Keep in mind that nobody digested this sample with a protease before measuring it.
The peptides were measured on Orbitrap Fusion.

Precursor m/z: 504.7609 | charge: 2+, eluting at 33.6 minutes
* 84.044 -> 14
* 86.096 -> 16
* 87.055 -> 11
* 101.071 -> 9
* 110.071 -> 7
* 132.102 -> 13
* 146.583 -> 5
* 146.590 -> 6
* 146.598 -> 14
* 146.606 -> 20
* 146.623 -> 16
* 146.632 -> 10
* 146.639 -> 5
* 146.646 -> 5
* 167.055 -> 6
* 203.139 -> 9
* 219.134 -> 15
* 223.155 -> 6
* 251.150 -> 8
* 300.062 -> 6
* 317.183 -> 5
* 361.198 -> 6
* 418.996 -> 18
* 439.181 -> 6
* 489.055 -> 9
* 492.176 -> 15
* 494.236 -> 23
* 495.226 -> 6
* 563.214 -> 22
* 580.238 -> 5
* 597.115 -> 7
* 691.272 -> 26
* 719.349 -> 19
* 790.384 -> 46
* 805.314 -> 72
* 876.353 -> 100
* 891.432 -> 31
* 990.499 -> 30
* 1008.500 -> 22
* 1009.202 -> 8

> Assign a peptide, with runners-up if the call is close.
HLQDPQATV
Certainty: 0.99

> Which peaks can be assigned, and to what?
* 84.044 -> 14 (imm. Q-NH3)
* 86.096 -> 16 (imm. L/I)
* 87.055 -> 11 (none)
* 101.071 -> 9 (imm. Q)
* 110.071 -> 7 (imm. H)
* 132.102 -> 13 (none)
* 146.583 -> 5 (none)
* 146.590 -> 6 (none)
* 146.598 -> 14 (none)
* 146.606 -> 20 (none)
* 146.623 -> 16 (none)
* 146.632 -> 10 (none)
* 146.639 -> 5 (none)
* 146.646 -> 5 (none)
* 167.055 -> 6 (none)
* 203.139 -> 9 (none)
* 219.134 -> 15 (y(2))
* 223.155 -> 6 (a(2))
* 251.150 -> 8 (b(2))
* 300.062 -> 6 (none)
* 317.183 -> 5 (none)
* 361.198 -> 6 (b(3)-H2O)
* 418.996 -> 18 (none)
* 439.181 -> 6 (none)
* 489.055 -> 9 (none)
* 492.176 -> 15 (none)
* 494.236 -> 23 (b(4))
* 495.226 -> 6 (none)
* 563.214 -> 22 (none)
* 580.238 -> 5 (none)
* 597.115 -> 7 (none)
* 691.272 -> 26 (none)
* 719.349 -> 19 (b(6))
* 790.384 -> 46 (b(7))
* 805.314 -> 72 (none)
* 876.353 -> 100 (none)
* 891.432 -> 31 (b(8))
* 990.499 -> 30 (none)
* 1008.500 -> 22 (none)
* 1009.202 -> 8 (none)
Probable second peptide in the scan: M[Oxidation]TQDAQNAL (2+, m/z 504.23): 132.10 y(1), 203.14 y(2), 317.18 y(3), 492.18 b(4), 563.21 b(5), 691.27 b(6), 805.31 b(7), 876.35 b(8)